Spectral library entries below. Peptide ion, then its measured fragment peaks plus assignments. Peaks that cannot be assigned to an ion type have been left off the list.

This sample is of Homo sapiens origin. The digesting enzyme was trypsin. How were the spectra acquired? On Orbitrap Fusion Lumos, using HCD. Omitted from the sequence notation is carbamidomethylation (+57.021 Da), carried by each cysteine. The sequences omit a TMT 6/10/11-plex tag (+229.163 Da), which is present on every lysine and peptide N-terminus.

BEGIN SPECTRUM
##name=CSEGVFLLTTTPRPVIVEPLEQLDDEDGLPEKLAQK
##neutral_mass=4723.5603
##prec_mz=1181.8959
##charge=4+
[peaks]
[230.170,36] = tag ion
[376.276,24] = y1
[390.202,12] = b1
[504.337,12] = y2
[523.362,11] = y5^2
[575.372,15] = y3
[606.275,12] = b3
[636.409,85] = y7^2
[688.460,11] = y4
[721.461,100] = y9^2
[762.364,20] = b5
[778.976,13] = y10^2
[843.496,26] = y11^2
[846.447,13] = b13^2
[901.010,20] = y12^2
[909.434,17] = b6
[1001.057,9] = b16^2
[1022.516,16] = b7
[1050.583,10] = b17^2
[1051.093,13] = b17^2 13C
[1115.108,36] = b18^2
[1115.612,61] = b18^2 13C
[1135.604,15] = b8
[1143.617,7] = y16^2
[1177.637,23] = parent-17^4
[1177.893,61] = parent-17^4 13C
[1178.148,43] = parent-17^4 13C2
[1248.694,8] = y18^2
[1271.807,48] = y7
[1284.694,12] = b21^2
[1348.712,8] = b22^2
[1349.223,18] = b22^2 13C
[1462.800,8] = b24^2
END SPECTRUM
How sure: 99%

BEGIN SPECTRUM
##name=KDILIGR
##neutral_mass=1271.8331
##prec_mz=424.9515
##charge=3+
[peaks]
[158.092,18] = y1-17
[175.119,54] = y1
[215.113,7] = y2-17
[230.170,76] = tag ion
[232.139,9] = y2
[328.198,7] = y3-17
[345.225,13] = y3
[351.731,100] = b2^2
[408.273,45] = b3^2
[464.815,43] = b4^2
[521.355,6] = b5^2
[571.391,38] = y5
[686.420,11] = y6
END SPECTRUM
How sure: 99%